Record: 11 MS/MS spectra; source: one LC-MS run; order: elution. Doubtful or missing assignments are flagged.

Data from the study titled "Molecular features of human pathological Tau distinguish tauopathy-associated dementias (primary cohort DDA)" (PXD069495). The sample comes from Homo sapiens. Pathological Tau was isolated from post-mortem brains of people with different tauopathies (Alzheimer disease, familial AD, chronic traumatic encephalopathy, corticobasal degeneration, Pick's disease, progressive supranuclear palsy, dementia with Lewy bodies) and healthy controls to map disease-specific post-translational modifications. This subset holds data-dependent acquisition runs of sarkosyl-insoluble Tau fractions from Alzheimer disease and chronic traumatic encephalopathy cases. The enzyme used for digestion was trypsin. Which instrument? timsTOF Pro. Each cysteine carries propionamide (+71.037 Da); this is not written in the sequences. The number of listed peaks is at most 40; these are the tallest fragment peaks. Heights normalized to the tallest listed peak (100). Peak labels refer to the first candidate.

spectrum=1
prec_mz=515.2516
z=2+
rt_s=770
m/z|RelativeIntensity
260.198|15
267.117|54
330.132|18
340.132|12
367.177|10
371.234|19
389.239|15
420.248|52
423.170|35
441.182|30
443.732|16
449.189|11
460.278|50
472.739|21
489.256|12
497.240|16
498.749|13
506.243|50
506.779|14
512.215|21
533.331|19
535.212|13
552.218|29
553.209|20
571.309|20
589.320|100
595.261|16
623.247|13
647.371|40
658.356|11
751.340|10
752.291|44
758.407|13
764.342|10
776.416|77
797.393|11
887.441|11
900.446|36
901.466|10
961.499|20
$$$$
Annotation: 389.239 (y4), 460.278 (y5), 589.320 (y6), 441.182 (b3), 371.234 (y4-H2O), 571.309 (y6-H2O), 423.170 (b3-H2O), 552.218 (b4-H2O), 623.247 (b5-H2O), 506.243 (precursor-H2O++)
Top hit: YYNEAGISL, tentative

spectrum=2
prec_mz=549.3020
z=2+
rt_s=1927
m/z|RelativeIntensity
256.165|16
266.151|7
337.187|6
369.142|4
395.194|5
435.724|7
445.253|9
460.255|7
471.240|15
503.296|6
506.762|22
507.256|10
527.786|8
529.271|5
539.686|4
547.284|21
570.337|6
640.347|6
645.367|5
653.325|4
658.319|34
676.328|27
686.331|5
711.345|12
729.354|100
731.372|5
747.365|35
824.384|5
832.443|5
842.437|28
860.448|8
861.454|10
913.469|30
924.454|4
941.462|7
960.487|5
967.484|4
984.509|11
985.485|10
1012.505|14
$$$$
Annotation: no assignments
Top hit: no confident match

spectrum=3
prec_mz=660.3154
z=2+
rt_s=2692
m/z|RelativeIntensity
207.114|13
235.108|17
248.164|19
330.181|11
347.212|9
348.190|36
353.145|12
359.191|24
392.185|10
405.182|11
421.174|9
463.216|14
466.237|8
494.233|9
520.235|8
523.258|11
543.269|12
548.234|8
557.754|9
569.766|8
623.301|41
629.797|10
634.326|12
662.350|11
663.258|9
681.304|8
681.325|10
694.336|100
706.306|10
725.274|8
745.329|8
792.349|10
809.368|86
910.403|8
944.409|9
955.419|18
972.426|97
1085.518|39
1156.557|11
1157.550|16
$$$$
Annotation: 248.164 (y2), 623.301 (y5), 694.336 (y6), 809.368 (y7), 405.182 (y7++), 972.426 (y8), 1085.518 (y9), 543.269 (y9++), 1156.557 (y10), 235.108 (b2), 348.190 (b3), 359.191 (y3-H2O), 792.349 (y7-NH3), 955.419 (y8-NH3), 569.766 (y10-H2O++), 330.181 (b3-H2O), 207.114 (a2), 463.216 (int(ALYD))
Top hit: YALYDAT[-18.0106]YETK, tentative; YALYDATYE[-18.0106]TK, speculative; YALYDATYET[-18.0106]K, speculative
Positional isomers that this scan does not fully resolve.

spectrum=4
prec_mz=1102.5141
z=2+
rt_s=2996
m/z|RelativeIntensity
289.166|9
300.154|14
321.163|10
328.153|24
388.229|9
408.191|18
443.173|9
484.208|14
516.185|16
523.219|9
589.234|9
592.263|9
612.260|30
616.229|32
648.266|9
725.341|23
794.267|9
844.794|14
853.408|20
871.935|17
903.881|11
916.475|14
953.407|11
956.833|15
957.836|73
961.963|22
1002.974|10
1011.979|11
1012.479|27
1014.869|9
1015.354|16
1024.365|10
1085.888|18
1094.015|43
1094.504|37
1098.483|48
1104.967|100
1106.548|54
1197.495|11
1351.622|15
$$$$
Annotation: 484.208 (y4), 612.260 (y5), 725.341 (y6), 853.408 (y7), 1106.548 (y10), 1098.483 (b10), 1351.622 (b13), 1011.979 (b19++), 1002.974 (b19-H2O++), 1094.015 (precursor-NH3++)
Top hit: FEGEPATHTQPGVQLQSNTY, good
Elemental formula: C96H142N26O34
Bond coverage: 6 of 19

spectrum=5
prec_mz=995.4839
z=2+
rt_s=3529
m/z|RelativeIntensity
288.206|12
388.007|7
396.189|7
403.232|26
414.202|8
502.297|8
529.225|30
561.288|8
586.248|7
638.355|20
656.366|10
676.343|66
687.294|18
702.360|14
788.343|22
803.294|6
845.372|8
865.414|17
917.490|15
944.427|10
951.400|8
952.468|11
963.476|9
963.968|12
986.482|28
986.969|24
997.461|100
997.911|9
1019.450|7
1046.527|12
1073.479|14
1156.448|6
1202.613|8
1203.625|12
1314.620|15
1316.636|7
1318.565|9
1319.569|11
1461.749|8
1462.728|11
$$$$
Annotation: 288.206 (y2), 403.232 (y3), 502.297 (y4), 676.343 (y5), 917.490 (y7), 1046.527 (y8), 1202.613 (y10), 1461.749 (y13), 414.202 (b4), 529.225 (b5), 586.248 (b6), 687.294 (b7), 788.343 (b8), 845.372 (b9), 944.427 (b10), 1073.479 (b11), 1314.620 (b13), 396.189 (b4-H2O), 986.482 (precursor-H2O++), 986.969 (precursor-NH3++)
Top hit: SPQTN[+0.9840]GTTGVEQICVDIR, firm
Elemental formula: C81H136N24O32S
Bond coverage: 12 of 17

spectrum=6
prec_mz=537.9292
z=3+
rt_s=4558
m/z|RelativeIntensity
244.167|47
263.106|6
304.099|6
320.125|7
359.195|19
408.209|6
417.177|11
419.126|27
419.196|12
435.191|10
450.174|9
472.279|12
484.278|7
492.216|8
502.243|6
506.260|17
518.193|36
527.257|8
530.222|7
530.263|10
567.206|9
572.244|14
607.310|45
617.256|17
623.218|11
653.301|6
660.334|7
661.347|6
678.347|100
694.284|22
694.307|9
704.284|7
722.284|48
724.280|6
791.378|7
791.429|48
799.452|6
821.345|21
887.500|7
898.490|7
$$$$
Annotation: 244.167 (y2), 359.195 (y3), 506.260 (y4), 607.310 (y5), 678.347 (y6), 791.429 (y7), 518.193 (b4), 722.284 (b6), 821.345 (b7), 660.334 (y6-H2O), 694.284 (a6), 263.106 (int(DF)), 304.099 (int(CE)), 320.125 (int(DFG)), 419.126 (int(CED)), 419.196 (int(DFGV)), 435.191 (int(ATFD))
Top hit: VCEDFGVIATFDPK, firm
Elemental formula: C73H110N16O23S
Bond coverage: 8 of 13

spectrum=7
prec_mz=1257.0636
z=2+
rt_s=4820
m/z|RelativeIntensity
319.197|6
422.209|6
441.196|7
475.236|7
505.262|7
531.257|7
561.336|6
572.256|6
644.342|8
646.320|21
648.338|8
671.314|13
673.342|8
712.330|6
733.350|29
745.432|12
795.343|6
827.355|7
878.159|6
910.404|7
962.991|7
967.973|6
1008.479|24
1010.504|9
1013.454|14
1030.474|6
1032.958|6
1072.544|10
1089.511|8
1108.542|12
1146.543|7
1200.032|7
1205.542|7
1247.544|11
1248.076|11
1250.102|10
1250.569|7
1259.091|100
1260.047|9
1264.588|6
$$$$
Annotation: 646.320 (y5), 733.350 (y6), 1008.479 (y8), 671.314 (b6), 531.257 (y4-H2O), 827.355 (b8-H2O), 1247.544 (precursor-H2O++), 1248.076 (precursor-NH3++)
Top hit: NIADAWSSSEQESVFQSPESWK picked at isotope +1, speculative; NIADAWSSSEQ[+0.9840]ESVFQSPESWK, speculative
Deamidation and a 13C precursor both add about 1 Da.

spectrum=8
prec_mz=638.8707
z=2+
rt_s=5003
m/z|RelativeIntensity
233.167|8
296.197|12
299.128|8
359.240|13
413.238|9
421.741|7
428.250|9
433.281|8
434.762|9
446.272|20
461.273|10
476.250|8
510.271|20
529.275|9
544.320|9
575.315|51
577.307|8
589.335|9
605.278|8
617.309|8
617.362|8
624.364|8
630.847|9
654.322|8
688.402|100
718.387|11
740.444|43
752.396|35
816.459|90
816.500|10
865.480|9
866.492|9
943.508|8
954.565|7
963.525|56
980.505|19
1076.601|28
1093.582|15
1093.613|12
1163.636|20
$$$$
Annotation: 359.240 (y3), 446.272 (y4), 575.315 (y5), 688.402 (y6), 816.459 (y7), 963.525 (y8), 1076.601 (y9), 1163.636 (y10), 461.273 (b4), 589.335 (b5), 296.197 (b3-H2O), 433.281 (a4), 476.250 (int(SLFQ))
Top hit: ISLFQIESLAR, firm
Elemental formula: C58H97N15O17
Bond coverage: 8 of 10

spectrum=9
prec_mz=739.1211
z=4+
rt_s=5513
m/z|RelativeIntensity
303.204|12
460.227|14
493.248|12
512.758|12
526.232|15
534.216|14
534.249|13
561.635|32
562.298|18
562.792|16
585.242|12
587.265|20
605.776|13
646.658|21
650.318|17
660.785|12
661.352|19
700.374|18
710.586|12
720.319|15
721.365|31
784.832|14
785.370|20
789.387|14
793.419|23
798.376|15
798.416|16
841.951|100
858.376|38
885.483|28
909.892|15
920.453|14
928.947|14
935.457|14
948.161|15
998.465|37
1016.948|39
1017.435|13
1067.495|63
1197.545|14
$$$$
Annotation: 303.204 (y3), 885.483 (y8), 562.298 (y10++), 700.374 (y12++), 793.419 (y14++), 841.951 (y15++), 561.635 (y15+++), 493.248 (b6), 721.365 (b8), 998.465 (b10), 661.352 (int(PSVIYT))
Top hit: AGGAVHIDYNCVPSVIYTHPEVAWVGK, good
Elemental formula: C135H201N35O38S
Bond coverage: 9 of 26

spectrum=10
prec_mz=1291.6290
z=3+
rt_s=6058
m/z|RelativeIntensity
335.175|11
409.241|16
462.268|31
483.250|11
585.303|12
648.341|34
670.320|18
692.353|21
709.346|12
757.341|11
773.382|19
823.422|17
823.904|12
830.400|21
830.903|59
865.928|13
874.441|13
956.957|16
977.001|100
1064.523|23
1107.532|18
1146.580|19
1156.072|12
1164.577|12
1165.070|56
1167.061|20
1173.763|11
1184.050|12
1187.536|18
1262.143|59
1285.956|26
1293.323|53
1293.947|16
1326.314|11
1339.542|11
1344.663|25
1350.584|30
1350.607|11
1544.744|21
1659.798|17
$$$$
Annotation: 462.268 (y4), 648.341 (y5), 1146.580 (y10), 1544.744 (y13), 977.001 (y17++), 1107.532 (y19++), 1262.143 (y22++), 757.341 (b8), 1187.536 (b13), 1350.607 (b14), 1659.798 (b17), 1285.956 (precursor-NH3+++), 409.241 (int(PPLT))
Top hit: SN[+0.9840]GLGPVMSGNTAYPVISCPPLTPDWGVQDVWSSLR, fair

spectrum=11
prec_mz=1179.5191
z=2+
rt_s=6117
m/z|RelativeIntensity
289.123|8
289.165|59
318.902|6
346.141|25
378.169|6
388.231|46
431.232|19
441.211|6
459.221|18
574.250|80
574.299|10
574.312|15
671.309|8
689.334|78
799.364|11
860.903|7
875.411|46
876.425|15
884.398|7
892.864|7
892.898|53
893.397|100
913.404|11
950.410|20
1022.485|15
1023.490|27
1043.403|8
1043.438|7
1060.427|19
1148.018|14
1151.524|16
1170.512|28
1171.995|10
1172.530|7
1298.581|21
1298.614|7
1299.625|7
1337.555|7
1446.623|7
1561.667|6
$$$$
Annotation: 289.165 (y3), 388.231 (y4), 574.312 (y5), 689.334 (y6), 875.411 (y7), 1022.485 (y8), 1151.524 (y9), 1298.581 (y10), 1060.427 (b9), 1043.403 (b9-NH3), 1170.512 (precursor-H2O++)
Top hit: [+27.9949]-EFGIDPQNMFEFWDWVGGR, speculative